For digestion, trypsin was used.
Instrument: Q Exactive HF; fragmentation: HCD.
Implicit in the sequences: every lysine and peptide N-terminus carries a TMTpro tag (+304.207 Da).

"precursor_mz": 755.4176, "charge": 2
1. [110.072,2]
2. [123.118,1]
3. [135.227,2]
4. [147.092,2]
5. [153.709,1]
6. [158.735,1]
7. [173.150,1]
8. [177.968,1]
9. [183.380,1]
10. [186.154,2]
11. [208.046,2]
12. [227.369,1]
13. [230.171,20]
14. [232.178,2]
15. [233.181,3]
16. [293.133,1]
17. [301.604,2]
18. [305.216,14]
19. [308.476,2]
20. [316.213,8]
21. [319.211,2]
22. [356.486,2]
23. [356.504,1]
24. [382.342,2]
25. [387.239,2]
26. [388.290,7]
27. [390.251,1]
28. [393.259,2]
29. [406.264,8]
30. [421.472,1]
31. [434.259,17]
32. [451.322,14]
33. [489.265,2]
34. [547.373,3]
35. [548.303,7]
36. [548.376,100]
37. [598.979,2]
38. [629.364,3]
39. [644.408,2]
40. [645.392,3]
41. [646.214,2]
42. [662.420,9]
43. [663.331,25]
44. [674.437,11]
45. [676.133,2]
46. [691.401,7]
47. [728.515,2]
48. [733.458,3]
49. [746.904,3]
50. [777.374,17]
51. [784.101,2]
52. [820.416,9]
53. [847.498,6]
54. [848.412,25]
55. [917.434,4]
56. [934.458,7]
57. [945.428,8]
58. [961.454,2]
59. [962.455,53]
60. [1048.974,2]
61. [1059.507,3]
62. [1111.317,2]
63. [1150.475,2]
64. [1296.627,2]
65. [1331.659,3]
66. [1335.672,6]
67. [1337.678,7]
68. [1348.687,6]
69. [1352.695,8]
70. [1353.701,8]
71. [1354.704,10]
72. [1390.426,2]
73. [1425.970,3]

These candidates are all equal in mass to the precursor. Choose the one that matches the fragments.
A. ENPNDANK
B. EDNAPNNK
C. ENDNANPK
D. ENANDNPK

The answer is ENDNANPK, option C. Totals of matched b and y ions: 4 for A, 5 for B, 12 for C and 8 for D.

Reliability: secure, 99%
Fragment annotation: [(305.22, "tag ion"), (406.26, "a1"), (434.26, "b1"), (451.32, "y1"), (548.30, "b2"), (548.38, "y2"), (644.41, "y3-H2O"), (645.39, "y3-NH3"), (662.42, "y3"), (663.33, "b3"), (733.46, "y4"), (746.90, "p-NH3++"), (777.37, "b4"), (820.42, "a5"), (847.50, "y5"), (848.41, "b5"), (934.46, "a6"), (945.43, "b6-NH3"), (962.46, "b6"), (1059.51, "b7")]